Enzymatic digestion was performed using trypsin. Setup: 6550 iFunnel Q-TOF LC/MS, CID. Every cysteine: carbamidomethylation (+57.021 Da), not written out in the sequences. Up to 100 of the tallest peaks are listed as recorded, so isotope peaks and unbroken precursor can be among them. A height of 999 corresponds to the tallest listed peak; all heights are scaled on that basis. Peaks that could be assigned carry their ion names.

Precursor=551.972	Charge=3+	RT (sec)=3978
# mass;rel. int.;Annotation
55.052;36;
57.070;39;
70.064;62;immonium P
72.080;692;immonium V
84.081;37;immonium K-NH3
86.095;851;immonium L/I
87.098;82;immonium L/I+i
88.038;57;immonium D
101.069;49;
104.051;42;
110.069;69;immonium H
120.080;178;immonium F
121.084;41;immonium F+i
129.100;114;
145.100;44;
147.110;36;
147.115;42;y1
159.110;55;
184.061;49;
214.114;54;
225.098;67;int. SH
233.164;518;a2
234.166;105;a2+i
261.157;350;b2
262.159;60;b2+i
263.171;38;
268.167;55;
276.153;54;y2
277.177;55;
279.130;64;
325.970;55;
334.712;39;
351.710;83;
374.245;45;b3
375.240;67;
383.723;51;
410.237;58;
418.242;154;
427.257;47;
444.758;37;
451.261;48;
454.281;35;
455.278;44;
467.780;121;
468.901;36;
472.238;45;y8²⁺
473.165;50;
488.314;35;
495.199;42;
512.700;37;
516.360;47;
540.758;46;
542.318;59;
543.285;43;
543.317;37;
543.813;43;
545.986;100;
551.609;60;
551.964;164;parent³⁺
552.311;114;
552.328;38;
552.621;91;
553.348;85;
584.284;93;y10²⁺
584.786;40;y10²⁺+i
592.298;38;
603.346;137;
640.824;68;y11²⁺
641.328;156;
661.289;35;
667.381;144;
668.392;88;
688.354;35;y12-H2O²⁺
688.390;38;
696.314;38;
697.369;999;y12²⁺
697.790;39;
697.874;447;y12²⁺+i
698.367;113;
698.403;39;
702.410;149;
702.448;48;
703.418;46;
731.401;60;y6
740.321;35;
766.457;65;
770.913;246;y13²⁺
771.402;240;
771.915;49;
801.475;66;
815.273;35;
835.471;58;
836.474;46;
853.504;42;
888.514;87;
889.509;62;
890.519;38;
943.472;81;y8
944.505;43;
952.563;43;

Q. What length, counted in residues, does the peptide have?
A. Residues: 14.

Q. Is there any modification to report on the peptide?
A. Negative.

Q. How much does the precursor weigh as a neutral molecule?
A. 1652.894 Da, which is the difference m/z − 1.00728 multiplied by 3.

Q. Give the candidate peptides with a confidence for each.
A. LFLLSHPDVQDIEK (very likely)

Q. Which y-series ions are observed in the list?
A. y1, y2, y6, y8, y10, y11, y12 and y13.